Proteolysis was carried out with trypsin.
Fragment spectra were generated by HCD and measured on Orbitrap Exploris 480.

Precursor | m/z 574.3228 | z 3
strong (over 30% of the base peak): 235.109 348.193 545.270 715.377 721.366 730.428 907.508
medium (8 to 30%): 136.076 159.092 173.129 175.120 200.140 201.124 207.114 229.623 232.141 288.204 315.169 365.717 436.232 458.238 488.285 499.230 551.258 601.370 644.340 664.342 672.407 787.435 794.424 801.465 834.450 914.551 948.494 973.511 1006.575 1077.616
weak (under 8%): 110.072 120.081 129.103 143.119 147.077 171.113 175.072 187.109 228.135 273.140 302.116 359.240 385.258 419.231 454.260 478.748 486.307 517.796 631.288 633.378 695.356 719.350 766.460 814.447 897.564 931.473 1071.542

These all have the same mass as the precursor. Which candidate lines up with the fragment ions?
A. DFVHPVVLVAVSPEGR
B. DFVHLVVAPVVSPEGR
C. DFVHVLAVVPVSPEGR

The peptide is DFVHPVVLVAVSPEGR (A). Count the b and y ions that match: 16 for A, 9 for B and 9 for C.

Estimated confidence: confident
Assignments:
175.12 y1
232.14 y2
458.24 y4
229.62 y4^2
545.27 y5
273.14 y5^2
644.34 y6
715.38 y7
814.45 y8
499.23 b4
695.36 b6
794.42 b7
907.51 b8
454.26 b8^2
1006.58 b9
1077.62 b10
235.11 a2
110.07 imm. H
120.08 imm. F